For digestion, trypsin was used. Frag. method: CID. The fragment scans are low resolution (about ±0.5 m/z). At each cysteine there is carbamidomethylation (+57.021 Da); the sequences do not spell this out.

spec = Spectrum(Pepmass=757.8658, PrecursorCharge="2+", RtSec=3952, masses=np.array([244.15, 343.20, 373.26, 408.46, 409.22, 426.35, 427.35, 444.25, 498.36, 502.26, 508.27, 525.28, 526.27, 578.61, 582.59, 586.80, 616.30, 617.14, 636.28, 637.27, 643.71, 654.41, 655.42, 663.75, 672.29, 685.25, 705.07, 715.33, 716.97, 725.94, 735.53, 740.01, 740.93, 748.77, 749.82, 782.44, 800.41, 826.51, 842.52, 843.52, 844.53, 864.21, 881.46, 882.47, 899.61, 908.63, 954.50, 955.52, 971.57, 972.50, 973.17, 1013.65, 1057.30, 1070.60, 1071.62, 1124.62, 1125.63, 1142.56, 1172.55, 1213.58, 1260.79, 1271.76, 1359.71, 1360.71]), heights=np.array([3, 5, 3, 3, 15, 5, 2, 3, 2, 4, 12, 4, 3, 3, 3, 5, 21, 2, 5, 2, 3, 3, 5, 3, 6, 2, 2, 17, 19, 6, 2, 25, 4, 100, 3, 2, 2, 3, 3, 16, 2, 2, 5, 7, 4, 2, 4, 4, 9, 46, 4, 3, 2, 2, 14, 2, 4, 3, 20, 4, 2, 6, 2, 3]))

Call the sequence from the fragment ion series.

Precursor (2+) at m/z 757.8658: neutral mass 1513.717 Da.

y series, C-terminal end first, starting from the mass of water plus a proton (19.018):
y 373.26: +354.24 = residues not identified by this step
y 502.26: +129.00 = E
y 616.30: +114.04 = N
y 715.33: +99.03 = V
y 843.52: +128.19 = K/Q
y 972.50: +128.98 = E
y 1071.62: +99.12 = V
y 1172.55: +100.93 = T
y 1271.76: +99.21 = V
The last y ion falls 242.96 short of MH+, which corresponds to possibly D + K/Q, or E + N, or G + W, or R + S

In the b series, reading runs from the N-terminus and begins at a proton (1.007):
b2 244.15: +243.14 = possibly D + K/Q, or E + N, or G + W, or R + S
b3 343.20: +99.05 = V
b4 444.25: +101.05 = T
b6 672.29: +228.04 = possibly D + L/I, or E + V, or M + P, or N + N
b7 800.41: +128.12 = K/Q
b8 899.61: +99.20 = V
b9 1013.65: +114.04 = N
b10 1142.56: +128.91 = E
b11 1213.58: +71.02 = A
b12 1360.71: +147.13 = a mass that would fit F, or M(+15.99)
Interval from the last b ion to the full peptide (MH+ less H2O): 136.00 = residues not identified by this step

What the steps support is [243.14]VTVE(K/Q)VNEA[147.13][136.00]; they leave the rest open.

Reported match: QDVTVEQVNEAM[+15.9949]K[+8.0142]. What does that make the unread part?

QD weighs 243.086, for the gap of 243.14.
M[+15.9949] weighs 147.035, for the gap of 147.13.
K[+8.0142] weighs 136.109, for the gap of 136.00.
The peptide's calculated mass is 1513.717 Da.

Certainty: 99%
Ions assigned: 373.26 is y(3), 502.26 is y(4), 616.30 is y(5), 715.33 is y(6), 843.52 is y(7), 972.50 is y(8), 1071.62 is y(9), 1172.55 is y(10), 586.80 is y(10)²⁺, 1271.76 is y(11), 244.15 is b(2), 343.20 is b(3), 444.25 is b(4), 672.29 is b(6), 800.41 is b(7), 899.61 is b(8), 1013.65 is b(9), 1142.56 is b(10), 1213.58 is b(11), 1360.71 is b(12), 826.51 is y(7)-NH3, 954.50 is y(8)-H2O, 426.35 is b(4)-H2O, 525.28 is b(5)-H2O, 654.41 is b(6)-H2O, 655.42 is b(6)-NH3, 782.44 is b(7)-H2O, 881.46 is b(8)-H2O, 882.47 is b(8)-NH3, 1124.62 is b(10)-H2O, 1125.63 is b(10)-NH3, 748.77 is precursor-H2O²⁺, 617.14 is y(5) iso1, 844.53 is y(7) iso1